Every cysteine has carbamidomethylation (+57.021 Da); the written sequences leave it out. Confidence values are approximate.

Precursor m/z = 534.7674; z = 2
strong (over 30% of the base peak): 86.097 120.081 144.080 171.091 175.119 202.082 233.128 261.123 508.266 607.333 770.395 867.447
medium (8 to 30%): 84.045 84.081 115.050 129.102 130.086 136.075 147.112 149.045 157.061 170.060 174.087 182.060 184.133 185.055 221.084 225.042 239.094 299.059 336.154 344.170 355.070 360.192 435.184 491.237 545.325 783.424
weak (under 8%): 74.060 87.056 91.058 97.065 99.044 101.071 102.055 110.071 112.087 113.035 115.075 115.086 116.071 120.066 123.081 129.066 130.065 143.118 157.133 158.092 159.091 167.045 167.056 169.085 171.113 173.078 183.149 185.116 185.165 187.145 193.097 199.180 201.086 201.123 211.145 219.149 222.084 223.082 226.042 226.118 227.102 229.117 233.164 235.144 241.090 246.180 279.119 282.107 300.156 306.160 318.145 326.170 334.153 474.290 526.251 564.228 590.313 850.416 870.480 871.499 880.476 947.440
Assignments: y1 +R 175.12, y3 +FW 508.27, y4 +V 607.33, y5 +Y 770.40, y6 +P 867.45, b2 +SN 202.08, y1-NH3 158.09, y2-NH3 344.17, y3-NH3 491.24, y6-NH3 850.42, b2-NH3 185.06, b3-NH3 282.11, a2 174.09, parent-NH3 2+ 526.25, internal-PYV 360.19, N immonium 87.06, R-NH3 immonium 112.09, F immonium 120.08, Y immonium 136.08, W immonium 159.09
Best match: SNPYVFWR, probability 99%
PTMs: none
Monoisotopic mass: 1067.5189 Da
Share of listed intensity explained: 36%
Backbone bonds with an ion: 5 of 7
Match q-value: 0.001
Protein match: Dissimilatory sulfite reductase alpha subunit (CDV28_10159, A0A521G5H7)
Measured neutral mass: 1067.520 Da
Residues the ladder does not order: S1-N2, F6-W7

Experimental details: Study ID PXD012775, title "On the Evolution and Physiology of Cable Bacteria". The sample was taken from Candidatus Electronema. Experimental condition: material: freshwater sediment enrichment lysate. Proteins were cut into peptides with trypsin. Instrument used: Q Exactive. Fragment peaks have been charge-reduced to 1+ wherever their charge could be determined.